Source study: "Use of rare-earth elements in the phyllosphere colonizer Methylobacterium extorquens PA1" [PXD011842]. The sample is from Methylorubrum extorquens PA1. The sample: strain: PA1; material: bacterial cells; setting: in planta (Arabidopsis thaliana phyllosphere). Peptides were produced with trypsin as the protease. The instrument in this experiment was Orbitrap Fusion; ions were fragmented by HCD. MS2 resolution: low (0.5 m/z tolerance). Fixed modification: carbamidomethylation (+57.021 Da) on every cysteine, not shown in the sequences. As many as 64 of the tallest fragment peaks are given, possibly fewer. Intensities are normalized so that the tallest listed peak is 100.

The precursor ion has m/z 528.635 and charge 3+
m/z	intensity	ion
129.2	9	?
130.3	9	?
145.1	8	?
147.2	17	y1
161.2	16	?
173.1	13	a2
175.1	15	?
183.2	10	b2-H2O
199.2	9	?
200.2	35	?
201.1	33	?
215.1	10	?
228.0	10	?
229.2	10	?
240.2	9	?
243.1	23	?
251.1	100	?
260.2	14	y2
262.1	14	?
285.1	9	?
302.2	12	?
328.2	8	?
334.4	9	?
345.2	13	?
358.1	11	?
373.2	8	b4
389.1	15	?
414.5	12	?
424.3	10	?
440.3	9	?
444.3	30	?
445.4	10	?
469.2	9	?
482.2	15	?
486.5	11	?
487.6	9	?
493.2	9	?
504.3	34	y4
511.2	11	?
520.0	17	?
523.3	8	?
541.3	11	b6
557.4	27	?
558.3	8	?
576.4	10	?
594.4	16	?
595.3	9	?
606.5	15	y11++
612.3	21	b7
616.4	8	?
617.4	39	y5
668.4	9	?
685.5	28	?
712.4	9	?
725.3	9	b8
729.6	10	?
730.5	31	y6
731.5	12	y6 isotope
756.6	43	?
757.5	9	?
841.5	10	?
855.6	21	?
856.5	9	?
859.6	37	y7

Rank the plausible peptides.
- VTATPAALELIDELK (confidence 99%)

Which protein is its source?
Acetaldehyde dehydrogenase (BK022_09705, A0A1S1P837), residues 29 to 43; the same sequence is also encoded elsewhere (other genes: 1).

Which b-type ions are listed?
b4, b6, b7 and b8.

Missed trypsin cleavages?
There are none.

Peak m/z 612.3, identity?
The ion b7 accounts for m/z 612.3: the first 7 residues (VTATPAA), charge 1+.